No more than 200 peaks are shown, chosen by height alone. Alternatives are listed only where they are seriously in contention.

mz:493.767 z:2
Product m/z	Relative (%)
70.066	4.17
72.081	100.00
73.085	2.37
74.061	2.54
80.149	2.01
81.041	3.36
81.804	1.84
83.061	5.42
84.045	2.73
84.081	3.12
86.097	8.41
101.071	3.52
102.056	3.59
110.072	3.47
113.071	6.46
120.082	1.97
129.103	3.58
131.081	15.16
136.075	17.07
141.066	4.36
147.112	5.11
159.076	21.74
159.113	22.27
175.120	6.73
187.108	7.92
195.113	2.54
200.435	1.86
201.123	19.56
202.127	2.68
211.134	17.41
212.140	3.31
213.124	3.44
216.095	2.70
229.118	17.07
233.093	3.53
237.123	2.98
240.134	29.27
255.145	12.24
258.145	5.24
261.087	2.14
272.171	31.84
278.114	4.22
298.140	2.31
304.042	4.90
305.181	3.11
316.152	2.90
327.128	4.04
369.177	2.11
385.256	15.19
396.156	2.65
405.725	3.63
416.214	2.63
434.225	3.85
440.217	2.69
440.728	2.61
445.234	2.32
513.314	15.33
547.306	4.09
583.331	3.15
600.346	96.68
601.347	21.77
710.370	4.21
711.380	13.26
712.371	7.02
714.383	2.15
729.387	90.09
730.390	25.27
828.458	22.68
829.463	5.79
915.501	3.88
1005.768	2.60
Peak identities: 175.120 y1 +R | 272.171 y2 +P | 385.256 y3 +L | 513.314 y4 +Q | 600.346 y5 +S | 729.387 y6 +E | 828.458 y7 +V | 159.076 b2 +AS | 258.145 b3 +V | 255.145 y2-NH3 | 711.380 y6-H2O | 712.371 y6-NH3 | 405.725 y7-H2O++ | 141.066 b2-H2O | 240.134 b3-H2O | 369.177 b4-H2O | 131.081 a2 | 159.113 internal-SV-CO | 187.108 internal-SV | 201.123 internal-VE-CO | 229.118 internal-VE | 298.140 internal-SVE-H2O | 316.152 internal-SVE | 70.066 Imm-P | 72.081 Imm-V | 84.045 Imm-E-H2O | 86.097 Imm-L/I | 101.071 Imm-Q | 102.056 Imm-E | 73.085 Imm-V 13C | 202.127 internal-VE-CO 13C | 601.347 y5 13C | 730.390 y6 13C | 829.463 y7 13C
First choice: ASVESQLPR
Confidence: almost certain
Other contenders: none found
Calculated mass: 985.5193 Da
Intensity explained: 81%
Cleavages seen: 7 of 8
Source protein: Dense granule protein 7 (GRA7, O00933)
Location: 76-84
Precursor neutral mass: 985.519 Da
Residues the ladder does not order: A1-S2

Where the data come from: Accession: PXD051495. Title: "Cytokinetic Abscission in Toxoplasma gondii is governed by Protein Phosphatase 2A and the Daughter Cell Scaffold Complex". Species: Toxoplasma gondii. Proteolytic enzyme: trypsin. These spectra were measured on Q Exactive HF.